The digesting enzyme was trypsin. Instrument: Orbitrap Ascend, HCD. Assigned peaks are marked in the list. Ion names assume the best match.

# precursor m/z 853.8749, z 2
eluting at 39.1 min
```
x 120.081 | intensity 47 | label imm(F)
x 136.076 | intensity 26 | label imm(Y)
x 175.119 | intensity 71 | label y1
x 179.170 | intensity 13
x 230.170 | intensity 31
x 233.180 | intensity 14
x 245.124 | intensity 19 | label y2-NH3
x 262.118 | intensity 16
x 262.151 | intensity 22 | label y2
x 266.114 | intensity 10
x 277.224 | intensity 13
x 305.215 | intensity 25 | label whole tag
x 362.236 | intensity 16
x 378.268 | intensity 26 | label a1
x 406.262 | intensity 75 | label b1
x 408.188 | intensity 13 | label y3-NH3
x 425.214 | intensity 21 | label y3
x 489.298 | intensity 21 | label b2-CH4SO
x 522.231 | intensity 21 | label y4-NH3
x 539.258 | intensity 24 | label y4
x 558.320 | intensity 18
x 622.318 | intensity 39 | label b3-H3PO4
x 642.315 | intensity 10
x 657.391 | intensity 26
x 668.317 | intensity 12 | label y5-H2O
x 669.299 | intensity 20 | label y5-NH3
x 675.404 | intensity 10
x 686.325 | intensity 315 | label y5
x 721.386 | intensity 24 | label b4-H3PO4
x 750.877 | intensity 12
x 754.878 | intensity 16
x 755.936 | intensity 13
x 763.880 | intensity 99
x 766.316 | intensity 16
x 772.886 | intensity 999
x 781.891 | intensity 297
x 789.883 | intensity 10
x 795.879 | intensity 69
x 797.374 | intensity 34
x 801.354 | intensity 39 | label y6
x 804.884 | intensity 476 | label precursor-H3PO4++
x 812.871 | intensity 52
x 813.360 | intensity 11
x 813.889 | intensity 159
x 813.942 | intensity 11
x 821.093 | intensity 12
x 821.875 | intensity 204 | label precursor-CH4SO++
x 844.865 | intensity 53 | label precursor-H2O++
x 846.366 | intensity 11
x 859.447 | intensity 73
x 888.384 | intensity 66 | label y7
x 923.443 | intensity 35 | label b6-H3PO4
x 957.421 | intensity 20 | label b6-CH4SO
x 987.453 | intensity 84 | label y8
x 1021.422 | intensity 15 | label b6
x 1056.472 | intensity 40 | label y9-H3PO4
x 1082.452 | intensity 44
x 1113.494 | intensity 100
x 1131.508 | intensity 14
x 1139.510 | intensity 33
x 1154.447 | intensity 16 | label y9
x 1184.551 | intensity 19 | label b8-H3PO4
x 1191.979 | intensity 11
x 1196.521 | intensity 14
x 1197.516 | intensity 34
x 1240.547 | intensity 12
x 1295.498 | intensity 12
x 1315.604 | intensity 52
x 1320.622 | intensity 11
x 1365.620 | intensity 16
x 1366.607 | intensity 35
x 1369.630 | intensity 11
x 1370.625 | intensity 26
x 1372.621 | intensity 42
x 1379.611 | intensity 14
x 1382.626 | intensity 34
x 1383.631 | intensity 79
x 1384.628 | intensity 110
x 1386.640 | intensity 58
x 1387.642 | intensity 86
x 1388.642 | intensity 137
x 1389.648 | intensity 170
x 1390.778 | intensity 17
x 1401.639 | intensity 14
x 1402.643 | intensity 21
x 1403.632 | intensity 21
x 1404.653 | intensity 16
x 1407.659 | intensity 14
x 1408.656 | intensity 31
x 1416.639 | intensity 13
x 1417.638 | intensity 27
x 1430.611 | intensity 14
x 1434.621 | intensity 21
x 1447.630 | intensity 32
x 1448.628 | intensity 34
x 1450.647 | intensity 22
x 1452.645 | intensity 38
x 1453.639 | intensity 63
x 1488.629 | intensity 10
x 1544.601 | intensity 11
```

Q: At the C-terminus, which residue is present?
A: Arginine [R].

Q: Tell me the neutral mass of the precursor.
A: 1705.735 Da, calculated as (m/z − 1.00728) × 2.

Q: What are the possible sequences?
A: (tmtpro)-TM(ox)S(ph)VSDFNYSR [firm]

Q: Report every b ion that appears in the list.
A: b1 and b6.

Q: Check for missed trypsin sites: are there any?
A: No site was missed.

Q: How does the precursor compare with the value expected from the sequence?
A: Error +0.5 ppm vs. calculated m/z 853.8744.